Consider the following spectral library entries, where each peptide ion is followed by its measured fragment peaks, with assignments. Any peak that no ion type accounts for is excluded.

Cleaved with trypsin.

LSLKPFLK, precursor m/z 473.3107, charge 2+
> 130.09(3136) y1-NH3
> 147.12(2364) y1
> 173.13(5134) a2
> 201.13(2701) b2
> 242.19(2026) y2-H2O
> 260.20(4425) y2
> 358.22(4053) PFL internal
> 407.27(3411) y3
> 486.31(2794) y4-H2O
> 504.31(9999) y4
> 632.40(2026) y5
> 686.43(1701) b6
> 745.50(1689) y6
> 832.52(4053) y7
Posterior probability: 99%